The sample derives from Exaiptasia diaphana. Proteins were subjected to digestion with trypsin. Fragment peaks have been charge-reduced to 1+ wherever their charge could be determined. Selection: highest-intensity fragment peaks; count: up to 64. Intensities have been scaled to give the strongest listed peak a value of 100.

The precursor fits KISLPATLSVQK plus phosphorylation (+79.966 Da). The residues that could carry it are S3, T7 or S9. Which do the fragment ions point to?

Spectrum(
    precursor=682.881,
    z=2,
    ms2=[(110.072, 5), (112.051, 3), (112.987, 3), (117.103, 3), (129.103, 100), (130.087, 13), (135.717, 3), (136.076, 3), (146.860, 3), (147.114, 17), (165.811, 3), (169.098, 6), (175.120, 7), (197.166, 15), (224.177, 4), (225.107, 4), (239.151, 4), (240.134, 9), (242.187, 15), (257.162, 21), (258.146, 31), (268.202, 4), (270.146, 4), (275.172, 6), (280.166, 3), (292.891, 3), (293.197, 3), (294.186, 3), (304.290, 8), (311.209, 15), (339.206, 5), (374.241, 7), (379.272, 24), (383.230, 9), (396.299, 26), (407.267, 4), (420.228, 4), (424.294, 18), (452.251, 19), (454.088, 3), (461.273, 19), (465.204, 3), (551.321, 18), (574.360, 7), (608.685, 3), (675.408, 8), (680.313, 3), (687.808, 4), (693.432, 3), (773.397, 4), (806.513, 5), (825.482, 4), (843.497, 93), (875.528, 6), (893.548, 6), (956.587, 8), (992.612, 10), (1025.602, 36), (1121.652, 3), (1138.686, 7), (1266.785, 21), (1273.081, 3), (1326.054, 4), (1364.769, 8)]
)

Modification site S3, peptide KIS[Phospho]LPATLSVQK. The ion evidence from y6 at 675.408, y8 at 843.497 and y9 at 956.587 matches a modified S3 and not a modification on T7. S3 accounts for y4 at 461.273, y8 at 843.497 and y9 at 956.587, which S9 cannot do.

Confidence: very high
Annotated peaks: 129.10 y1-18, 130.09 y1-17, 147.11 y1, 169.10 internal PA, 224.18 b2-18, 242.19 b2, 257.16 y2-18, 258.15 y2-17, 270.15 internal PAT, 275.17 y2, 311.21 b3-98, 374.24 y3, 383.23 internal LPAT, 424.29 b4-98, 461.27 y4, 574.36 y5, 675.41 y6, 693.43 b7-98, 773.40 b7-18, 806.51 b8-98, 825.48 y8-18, 843.50 y8, 893.55 b9-98, 956.59 y9, 992.61 b10-98, 1025.60 y10-98, 1138.69 y11-98, 1364.77 parent